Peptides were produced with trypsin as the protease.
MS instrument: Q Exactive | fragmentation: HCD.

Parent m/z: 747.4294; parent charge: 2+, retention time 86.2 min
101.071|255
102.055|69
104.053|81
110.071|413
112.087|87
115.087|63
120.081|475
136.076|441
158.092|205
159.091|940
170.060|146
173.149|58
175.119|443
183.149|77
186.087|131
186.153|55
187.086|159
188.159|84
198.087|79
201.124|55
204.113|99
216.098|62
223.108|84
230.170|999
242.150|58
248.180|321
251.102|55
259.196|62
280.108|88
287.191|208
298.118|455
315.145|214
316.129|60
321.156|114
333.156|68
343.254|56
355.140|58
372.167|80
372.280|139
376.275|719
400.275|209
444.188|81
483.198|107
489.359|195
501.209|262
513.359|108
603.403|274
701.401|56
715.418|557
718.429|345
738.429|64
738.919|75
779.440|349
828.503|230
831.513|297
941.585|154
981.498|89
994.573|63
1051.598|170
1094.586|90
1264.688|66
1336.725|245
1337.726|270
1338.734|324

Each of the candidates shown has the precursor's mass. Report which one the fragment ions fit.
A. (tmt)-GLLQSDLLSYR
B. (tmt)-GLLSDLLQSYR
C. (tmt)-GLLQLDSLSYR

Answer B: (tmt)-GLLSDLLQSYR. The b and y ion matches total 6 for A, 10 for B and 6 for C.

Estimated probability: 99%
Assignments: [(101.071, "immonium Q"), (112.087, "immonium R-NH3"), (136.076, "immonium Y"), (158.092, "y1-NH3"), (175.119, "y1"), (230.170, "cleaved tag"), (259.196, "a1"), (287.191, "b1"), (321.156, "y2-NH3"), (372.280, "a2"), (400.275, "b2"), (513.359, "b3"), (715.418, "b5"), (738.429, "parent-H2O^2+"), (738.919, "parent-NH3^2+"), (779.440, "y6"), (828.503, "b6"), (941.585, "b7"), (981.498, "y8"), (1094.586, "y9")]